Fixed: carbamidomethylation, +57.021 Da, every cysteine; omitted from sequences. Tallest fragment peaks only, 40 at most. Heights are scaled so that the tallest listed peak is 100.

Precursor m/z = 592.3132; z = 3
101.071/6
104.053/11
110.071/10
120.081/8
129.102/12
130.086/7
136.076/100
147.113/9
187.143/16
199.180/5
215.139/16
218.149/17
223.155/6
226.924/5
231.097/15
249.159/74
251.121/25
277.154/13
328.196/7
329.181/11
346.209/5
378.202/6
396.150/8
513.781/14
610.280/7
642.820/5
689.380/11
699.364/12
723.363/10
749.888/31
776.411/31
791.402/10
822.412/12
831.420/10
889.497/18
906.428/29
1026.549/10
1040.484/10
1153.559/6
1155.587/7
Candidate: LYTLEEHLSTEIQAK 0.99
Formula: C79H127N19O27; Monoisotopic mass: 1773.9149 Da
Interpreted peaks: 101.07 immonium Q, 110.07 immonium H, 129.10 y1-H2O, 130.09 y1-NH3, 136.08 immonium Y, 147.11 y1, 187.14 internal TL-CO, 215.14 internal TL, 218.15 y2, 231.10 internal TE, 249.16 a2, 277.15 b2, 328.20 y3-H2O, 329.18 y3-NH3, 346.21 y3, 378.20 b3, 396.15 internal EEH, 513.78 y9^2+, 642.82 y11^2+, 689.38 y6, 699.36 y12^2+, 749.89 y13^2+, 776.41 y7, 822.41 y14-H2O^2+, 831.42 y14^2+, 889.50 y8, 1026.55 y9, 1155.59 y10

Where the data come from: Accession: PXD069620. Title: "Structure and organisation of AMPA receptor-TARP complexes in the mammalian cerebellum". Species: Sus scrofa domesticus. Recorded for this sample: material: cerebellar synaptosome AMPA receptor complexes; treatment: GluA4 nanobody (Nb74) pull-down. Proteolytic enzyme: trypsin. Acquisition details: instrument Q Exactive Plus, fragmentation HCD.